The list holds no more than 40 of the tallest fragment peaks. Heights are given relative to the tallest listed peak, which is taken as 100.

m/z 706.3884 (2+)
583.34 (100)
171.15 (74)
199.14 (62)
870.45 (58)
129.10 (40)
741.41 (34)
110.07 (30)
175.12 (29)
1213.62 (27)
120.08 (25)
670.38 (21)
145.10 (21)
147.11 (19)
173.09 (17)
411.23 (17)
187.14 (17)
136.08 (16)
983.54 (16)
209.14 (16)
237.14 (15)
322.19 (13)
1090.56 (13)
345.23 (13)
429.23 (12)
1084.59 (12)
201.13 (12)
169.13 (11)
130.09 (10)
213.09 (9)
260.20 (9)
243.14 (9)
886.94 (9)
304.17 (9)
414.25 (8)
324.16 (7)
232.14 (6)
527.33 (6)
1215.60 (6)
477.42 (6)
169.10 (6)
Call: VVETIEASPPEIK (prob. 0.99)
Chemical formula: C63H106N14O22; Theoretical neutral mass: 1410.7606 Da; Precursor mass error: +1.2 ppm; Cleavages seen: 9 of 12; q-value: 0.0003; Protein match: Salt stress root protein RS1 (LOC100841422, I1HDL9); Species: Brachypodium distachyon; Order taken from the database: P9-E11
Fragment matches: y1-H2O = 129.10 | y1-NH3 = 130.09 | y1 = 147.11 | a2 = 171.15 | b2 = 199.14 | y2 = 260.20 | internal PPE = 324.16 | b4-H2O = 411.23 | b4 = 429.23 | y5 = 583.34 | y6 = 670.38 | y7 = 741.41 | y8 = 870.45 | y9 = 983.54 | y10 = 1084.59 | y11 = 1213.62

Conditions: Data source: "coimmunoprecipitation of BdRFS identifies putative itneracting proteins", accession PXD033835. Organism(s): Brachypodium distachyon. Sample conditions: material: leaf; health: healthy; extract: co-immunoprecipitation eluate, in-gel trypsin digest. The proteins had been digested by trypsin. The experiment used Q Exactive HF as its mass spectrometer. These are deconvoluted peaks, so an ion of higher charge, the precursor included, can appear at its 1+ m/z.